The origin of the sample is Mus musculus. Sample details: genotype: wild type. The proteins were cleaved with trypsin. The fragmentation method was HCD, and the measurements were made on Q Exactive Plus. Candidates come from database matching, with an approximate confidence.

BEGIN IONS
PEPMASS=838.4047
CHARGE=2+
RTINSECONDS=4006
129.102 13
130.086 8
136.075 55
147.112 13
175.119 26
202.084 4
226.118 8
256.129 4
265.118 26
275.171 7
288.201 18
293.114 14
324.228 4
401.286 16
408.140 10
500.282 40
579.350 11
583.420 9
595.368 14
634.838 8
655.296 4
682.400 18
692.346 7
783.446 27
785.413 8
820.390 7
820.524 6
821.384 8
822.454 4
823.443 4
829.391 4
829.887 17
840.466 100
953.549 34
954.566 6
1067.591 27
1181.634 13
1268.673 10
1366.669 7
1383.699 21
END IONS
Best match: YEDSNNLGTSH[Carbamidomethyl]LLR
Estimated confidence: fairly confident
Theoretical neutral mass: 1674.7962 Da
Share of listed intensity explained: 75%
Cleavages seen: 12 of 13
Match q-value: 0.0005
From protein: Cytochrome b-c1 complex subunit 2, mitochondrial (Uqcrc2, Q9DB77)
Organism: Mus musculus
Measured neutral mass: 1674.795 Da
Stretches of unproven order: Y1-E2
Ions assigned:
| m/z | ion |
|---|---|
| 136.075 | immonium Y |
| 175.119 | y1 |
| 202.084 | int SN |
| 265.118 | a2 |
| 288.201 | y2 |
| 293.114 | b2 |
| 401.286 | y3 |
| 408.140 | b3 |
| 595.368 | y4 |
| 634.838 | y11^2 |
| 682.400 | y5 |
| 692.346 | y12^2 |
| 783.446 | y6 |
| 822.454 | y7-H2O |
| 823.443 | y7-NH3 |
| 829.391 | precursor-H2O^2 |
| 829.887 | precursor-NH3^2 |
| 840.466 | y7 |
| 953.549 | y8 |
| 1067.591 | y9 |
| 1181.634 | y10 |
| 1268.673 | y11 |
| 1366.669 | y12-NH3 |
| 1383.699 | y12 |